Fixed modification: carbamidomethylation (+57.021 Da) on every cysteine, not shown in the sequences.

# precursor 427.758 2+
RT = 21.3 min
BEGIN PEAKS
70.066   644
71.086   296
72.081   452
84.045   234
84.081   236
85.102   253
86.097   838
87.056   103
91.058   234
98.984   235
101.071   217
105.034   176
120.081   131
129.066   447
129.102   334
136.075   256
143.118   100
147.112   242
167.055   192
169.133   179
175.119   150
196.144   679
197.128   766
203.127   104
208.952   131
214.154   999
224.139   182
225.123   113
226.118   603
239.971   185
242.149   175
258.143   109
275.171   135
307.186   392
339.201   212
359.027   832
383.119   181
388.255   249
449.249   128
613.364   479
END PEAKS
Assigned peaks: 147.112: y1, 275.171: y2, 388.255: y3, 613.364: y5, 307.186: y5^2, 242.149: b2, 339.201: b3, 129.102: y1-H2O, 258.143: y2-NH3, 224.139: b2-H2O, 225.123: b2-NH3, 449.249: b4-H2O, 101.071: a1, 214.154: a2, 226.118: PQ internal, 70.066: imm P, 84.045: imm Q-NH3, 84.081: imm K-NH3, 86.097: imm L/I
Candidates, best first: {"QIPQIQK": 0.98}
Mods: none | Chemical formula: C38H67N11O11 | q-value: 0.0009 | From protein: Sodium/potassium-transporting ATPase subunit beta-1 (ATP1B1, P05026) | Location: 79-85 | Organism: Homo sapiens | Peptide ends: one end was not made by the enzyme | Stretches of unproven order: Q1-I2

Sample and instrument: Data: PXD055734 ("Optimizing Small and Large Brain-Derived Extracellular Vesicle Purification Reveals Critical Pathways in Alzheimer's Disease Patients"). Derived from Homo sapiens. Conditions of this sample: material: brain-derived extracellular vesicles (prefrontal cortex, post-mortem); clinical group: non-demented control; extract: enriched-small extracellular vesicles; brain dissociation enzyme: collagenase. Proteolytic enzyme: trypsin. Instrument: Q Exactive; fragmentation: HCD.